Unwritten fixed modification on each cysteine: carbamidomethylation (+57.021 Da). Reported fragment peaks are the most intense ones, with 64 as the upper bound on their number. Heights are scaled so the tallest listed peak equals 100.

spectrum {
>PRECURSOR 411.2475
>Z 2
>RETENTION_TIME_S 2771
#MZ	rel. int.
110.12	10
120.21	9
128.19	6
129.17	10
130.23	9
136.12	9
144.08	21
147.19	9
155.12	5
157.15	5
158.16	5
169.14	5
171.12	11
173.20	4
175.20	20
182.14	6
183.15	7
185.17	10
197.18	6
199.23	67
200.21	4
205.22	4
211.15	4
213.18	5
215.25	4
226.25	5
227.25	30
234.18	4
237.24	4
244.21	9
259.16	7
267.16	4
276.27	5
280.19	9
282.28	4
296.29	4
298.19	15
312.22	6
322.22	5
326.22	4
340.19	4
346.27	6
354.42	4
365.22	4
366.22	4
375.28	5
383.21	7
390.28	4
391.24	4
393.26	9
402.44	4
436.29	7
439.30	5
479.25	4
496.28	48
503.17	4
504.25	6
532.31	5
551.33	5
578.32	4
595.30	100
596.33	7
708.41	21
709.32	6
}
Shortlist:
1) LLVGYTR - confident, 99%
Modifications: none
Chemical formula: C38H64N10O10
Calculated monoisotopic mass: 820.4807 Da
Intensity explained: 57%
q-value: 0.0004
Organism: Salmonella phage
Precursor neutral mass: 820.480 Da
Residues the ladder does not order: none
Peak annotations: 136.12: Y immonium, 157.15: y1-H2O+, 175.20: y1+, 199.23: a2+, 227.25: b2+, 259.16: y2-NH3+, 276.27: y2+, 298.19: a3+ or y5++, 326.22: b3+, 365.22: b4-H2O+, 383.21: b4+, 439.30: y3+, 479.25: y4-NH3+, 496.28: y4+, 578.32: y5-NH3+, 595.30: y5+, 596.33: y5+ M+1, 708.41: y6+, 709.32: y6+ M+1

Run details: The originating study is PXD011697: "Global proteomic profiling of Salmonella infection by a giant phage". Taxon: Salmonella phage SPN3US. Sample details: material: cells; medium: M9CA medium with glucose. The peptides result from digestion with trypsin. What were the spectra measured on? Orbitrap Fusion Lumos. Fragments were measured at unit resolution, so match them within 0.5 m/z.